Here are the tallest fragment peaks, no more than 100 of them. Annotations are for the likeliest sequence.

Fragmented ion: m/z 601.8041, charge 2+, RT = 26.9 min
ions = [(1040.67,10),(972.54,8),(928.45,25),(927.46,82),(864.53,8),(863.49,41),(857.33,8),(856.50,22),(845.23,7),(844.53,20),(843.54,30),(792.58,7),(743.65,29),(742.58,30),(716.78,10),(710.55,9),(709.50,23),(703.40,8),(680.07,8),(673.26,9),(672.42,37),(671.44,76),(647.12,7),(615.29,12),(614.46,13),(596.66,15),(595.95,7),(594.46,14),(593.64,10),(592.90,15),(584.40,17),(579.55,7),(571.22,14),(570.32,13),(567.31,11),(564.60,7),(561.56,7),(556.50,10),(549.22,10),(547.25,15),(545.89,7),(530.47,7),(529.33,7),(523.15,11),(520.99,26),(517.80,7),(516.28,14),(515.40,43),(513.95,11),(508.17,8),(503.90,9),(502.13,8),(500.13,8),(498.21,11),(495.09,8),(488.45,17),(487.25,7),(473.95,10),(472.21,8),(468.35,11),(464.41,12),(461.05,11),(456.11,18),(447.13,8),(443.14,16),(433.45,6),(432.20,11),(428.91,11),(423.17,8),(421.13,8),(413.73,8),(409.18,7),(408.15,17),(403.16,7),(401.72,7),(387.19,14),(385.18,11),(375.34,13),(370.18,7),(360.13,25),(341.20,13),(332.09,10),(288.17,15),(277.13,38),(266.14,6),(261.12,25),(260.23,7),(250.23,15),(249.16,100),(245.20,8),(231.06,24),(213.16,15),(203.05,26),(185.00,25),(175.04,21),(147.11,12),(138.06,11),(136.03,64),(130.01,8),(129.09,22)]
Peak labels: y1 +R = 175.04, y2 +I = 288.17, y4 +NI = 515.40, y5 +V = 614.46, y6 +G = 671.44, y7 +A = 742.58, y8 +T = 843.54, y9 +E = 972.54, b2 +DD = 231.06, b3 +E = 360.13, b4 +T = 461.05, b2-H2O = 213.16, b4-H2O = 443.14, b6-H2O = 571.22, a2 = 203.05, a3 = 332.09, p-H2O^2+ = 592.90, y4 isotope = 516.28, y6 isotope = 672.42, y8 isotope = 844.53
Peptide matches:
1) DDETAGVNIIR, 99%
Mods: none; Molecular formula: C49H83N15O20; Calculated monoisotopic mass: 1201.5939 Da; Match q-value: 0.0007; Protein match: Chaperonin GroEL (groEL, Q72AL6); Position in protein: 434-444; Taxon: Nitratidesulfovibrio vulgaris; Observed mass: 1201.594 Da

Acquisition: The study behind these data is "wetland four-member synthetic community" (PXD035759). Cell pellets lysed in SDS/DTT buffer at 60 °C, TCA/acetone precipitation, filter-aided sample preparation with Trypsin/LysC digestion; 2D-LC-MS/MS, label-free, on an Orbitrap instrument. The sample: organism: Ruminiclostridium cellulolyticum + Desulfovibrio vulgaris + Methanospirillum hungatei + Methanosaeta concilii; strain: H10 + Hildenborough + JF-1 + GP6; material: cells (quad-culture cell pellet); medium: modified VM medium with 10 g/L cellulose. Proteins were cut into peptides with trypsin. Precursors were fragmented using HCD; instrument: LTQ Orbitrap Elite. Fragment tolerance: 0.5 m/z.